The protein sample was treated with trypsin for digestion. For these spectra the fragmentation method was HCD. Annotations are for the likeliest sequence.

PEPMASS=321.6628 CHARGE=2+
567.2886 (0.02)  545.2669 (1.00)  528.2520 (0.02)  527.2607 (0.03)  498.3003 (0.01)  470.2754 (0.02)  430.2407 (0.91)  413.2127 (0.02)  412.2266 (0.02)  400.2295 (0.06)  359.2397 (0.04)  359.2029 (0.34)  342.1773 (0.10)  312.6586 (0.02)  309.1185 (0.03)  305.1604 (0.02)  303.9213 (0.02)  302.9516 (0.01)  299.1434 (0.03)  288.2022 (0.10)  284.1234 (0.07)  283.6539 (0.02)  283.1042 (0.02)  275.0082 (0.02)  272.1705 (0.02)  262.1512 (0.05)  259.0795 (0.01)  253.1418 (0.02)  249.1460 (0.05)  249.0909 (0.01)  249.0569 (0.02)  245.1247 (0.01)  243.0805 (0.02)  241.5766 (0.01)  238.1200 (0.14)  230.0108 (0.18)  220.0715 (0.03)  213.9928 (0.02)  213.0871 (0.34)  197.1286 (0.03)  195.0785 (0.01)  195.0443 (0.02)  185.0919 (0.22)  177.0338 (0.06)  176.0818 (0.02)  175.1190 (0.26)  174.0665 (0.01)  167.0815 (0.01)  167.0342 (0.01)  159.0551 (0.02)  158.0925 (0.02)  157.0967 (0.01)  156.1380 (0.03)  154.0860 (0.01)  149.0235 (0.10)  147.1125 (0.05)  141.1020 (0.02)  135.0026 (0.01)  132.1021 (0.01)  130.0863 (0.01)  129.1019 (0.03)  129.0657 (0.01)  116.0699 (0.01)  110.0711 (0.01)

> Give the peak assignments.
175.1190 -> y1, 262.1512 -> y2, 359.2029 -> y3, 430.2407 -> y4, 545.2669 -> y5, 213.0871 -> b2, 284.1234 -> b3, 158.0925 -> y1-NH3, 245.1247 -> y2-NH3, 342.1773 -> y3-NH3, 412.2266 -> y4-H2O, 413.2127 -> y4-NH3, 527.2607 -> y5-H2O, 195.0785 -> b2-H2O, 185.0919 -> a2, 312.6586 -> p-H2O^2

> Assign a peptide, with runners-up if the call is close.
PDAPSR
Chance of being right: 99%

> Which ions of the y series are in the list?
y1, y2, y3, y4 and y5.

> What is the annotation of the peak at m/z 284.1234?
m/z 284.1234: b3, the first 3 residues (PDA), charge 1+.

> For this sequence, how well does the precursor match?
The error is -3.5 ppm relative to the theoretical m/z of 321.6639.